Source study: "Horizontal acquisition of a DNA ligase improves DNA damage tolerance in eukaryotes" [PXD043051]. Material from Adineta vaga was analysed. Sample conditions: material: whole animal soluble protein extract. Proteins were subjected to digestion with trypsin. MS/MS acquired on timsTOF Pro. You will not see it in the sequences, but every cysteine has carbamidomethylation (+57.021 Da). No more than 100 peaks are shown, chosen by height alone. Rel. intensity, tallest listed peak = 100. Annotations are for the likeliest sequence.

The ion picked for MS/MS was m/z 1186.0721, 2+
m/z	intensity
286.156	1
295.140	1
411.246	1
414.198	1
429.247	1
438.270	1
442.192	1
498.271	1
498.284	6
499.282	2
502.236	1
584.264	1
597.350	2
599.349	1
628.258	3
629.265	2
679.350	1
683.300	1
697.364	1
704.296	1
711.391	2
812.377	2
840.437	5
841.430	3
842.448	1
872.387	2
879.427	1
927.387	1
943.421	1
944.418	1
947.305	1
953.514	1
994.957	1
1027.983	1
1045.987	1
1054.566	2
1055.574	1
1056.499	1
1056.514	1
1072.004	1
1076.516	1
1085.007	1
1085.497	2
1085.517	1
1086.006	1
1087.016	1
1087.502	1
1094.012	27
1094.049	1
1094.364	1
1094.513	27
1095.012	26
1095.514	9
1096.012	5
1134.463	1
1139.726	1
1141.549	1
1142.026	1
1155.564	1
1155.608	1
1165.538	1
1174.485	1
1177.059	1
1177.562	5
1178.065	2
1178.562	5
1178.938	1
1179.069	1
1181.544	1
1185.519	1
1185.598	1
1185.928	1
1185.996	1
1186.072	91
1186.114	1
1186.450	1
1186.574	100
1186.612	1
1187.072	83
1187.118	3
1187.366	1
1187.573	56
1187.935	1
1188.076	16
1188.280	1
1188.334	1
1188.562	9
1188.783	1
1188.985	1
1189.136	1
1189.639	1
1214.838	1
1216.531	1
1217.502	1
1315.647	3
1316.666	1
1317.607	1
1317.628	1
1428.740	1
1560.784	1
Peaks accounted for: 411.246 (y3), 442.192 (int(PTNE)), 498.284 (y4), 499.282 (y4 iso1), 597.350 (y5), 628.258 (int(PTNEAD)), 629.265 (int(PTNEAD) iso1), 679.350 (b7-H2O), 697.364 (b7), 711.391 (y6), 812.377 (b8), 840.437 (y7), 943.421 (b9), 944.418 (b9 iso1), 953.514 (y8), 994.957 (y17 2+), 1054.566 (y9), 1055.574 (y9 iso1), 1056.499 (b10), 1085.007 (y19-H2O 2+), 1085.497 (y19-NH3 2+), 1085.517 (y19-H2O 2+ iso1), 1086.006 (y19-NH3 2+ iso1), 1094.012 (y19 2+), 1094.513 (y19 2+ iso1), 1095.012 (y19 2+ iso2), 1095.514 (y19 2+ iso3), 1141.549 (y20-H2O 2+), 1142.026 (y20-NH3 2+), 1155.608 (y10), 1177.059 (prec-H2O 2+), 1177.562 (prec-NH3 2+), 1178.065 (prec-NH3 2+ iso1), 1178.562 (prec-NH3 2+ iso2), 1179.069 (prec-NH3 2+ iso3), 1186.072 (prec 2+), 1186.574 (prec 2+ iso1), 1187.072 (prec 2+ iso2), 1187.573 (prec 2+ iso3), 1216.531 (b11), 1315.647 (y11), 1317.607 (b12), 1428.740 (y12)
Candidates:
* AIPTNEADMLCTTIENVSHVR (0.99)
Modifications: only the fixed ones
Calculated monoisotopic mass: 2370.1308 Da
Mass error: -0.5 ppm
Explained intensity: 86%
Bond coverage: 14 of 20
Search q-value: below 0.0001
Neutral mass: 2370.130 Da
Residues whose order the peaks leave open: A1-I2, P3-T4, N5-A7, H19-R21